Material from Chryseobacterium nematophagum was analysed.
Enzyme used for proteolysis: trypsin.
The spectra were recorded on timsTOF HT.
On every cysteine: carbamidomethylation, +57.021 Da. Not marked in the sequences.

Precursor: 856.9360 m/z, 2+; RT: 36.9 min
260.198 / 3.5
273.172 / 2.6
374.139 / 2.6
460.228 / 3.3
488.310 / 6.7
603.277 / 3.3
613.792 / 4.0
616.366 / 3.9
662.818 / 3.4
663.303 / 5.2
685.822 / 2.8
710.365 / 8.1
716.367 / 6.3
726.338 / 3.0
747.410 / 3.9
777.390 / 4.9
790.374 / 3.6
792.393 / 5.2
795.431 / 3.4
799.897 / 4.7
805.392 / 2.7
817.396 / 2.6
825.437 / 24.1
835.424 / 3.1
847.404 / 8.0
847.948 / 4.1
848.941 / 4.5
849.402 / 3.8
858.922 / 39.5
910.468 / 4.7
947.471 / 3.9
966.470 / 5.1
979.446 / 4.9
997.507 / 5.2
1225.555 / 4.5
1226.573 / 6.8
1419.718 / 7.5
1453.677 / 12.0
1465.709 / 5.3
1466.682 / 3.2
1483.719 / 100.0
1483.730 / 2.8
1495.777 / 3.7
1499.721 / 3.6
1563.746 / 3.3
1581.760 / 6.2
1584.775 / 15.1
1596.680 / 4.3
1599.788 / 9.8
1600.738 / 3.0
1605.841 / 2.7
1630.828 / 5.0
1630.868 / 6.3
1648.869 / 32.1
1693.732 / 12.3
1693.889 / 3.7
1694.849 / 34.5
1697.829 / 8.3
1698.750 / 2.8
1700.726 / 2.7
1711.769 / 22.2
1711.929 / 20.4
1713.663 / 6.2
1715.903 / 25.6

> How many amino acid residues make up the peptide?
It contains 14 residues.

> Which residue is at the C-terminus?
L/I, that is, leucine or isoleucine.

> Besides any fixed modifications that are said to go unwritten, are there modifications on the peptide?
Yes - oxidation on M4.

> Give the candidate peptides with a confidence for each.
KTPM[Oxidation]ELSYMQVEKI [confident, 99%]

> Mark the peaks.
260.198 [y2], 488.310 [y4], 616.366 [y5], 747.410 [y6], 910.468 [y7], 997.507 [y8], 1483.719 [y12], 1584.775 [y13], 603.277 [b5], 716.367 [b6], 966.470 [b8], 1225.555 [b10], 662.818 [b11^2], 1453.677 [b12], 1581.760 [b13], 1419.718 [y12-CH4SO], 1465.709 [y12-H2O], 1466.682 [y12-NH3], 1563.746 [b13-H2O], 374.139 [int(PM[Oxidation]E)]

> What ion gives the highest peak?
That peak, m/z 1483.719, is y12: the last 12 residues (PMELSYMQVEKI), charge 1+.

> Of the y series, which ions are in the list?
y2, y4, y5, y6, y7, y8, y12 and y13.

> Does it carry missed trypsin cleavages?
n = 2; after K1 and K13.

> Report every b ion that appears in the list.
b5, b6, b8, b10, b11, b12 and b13.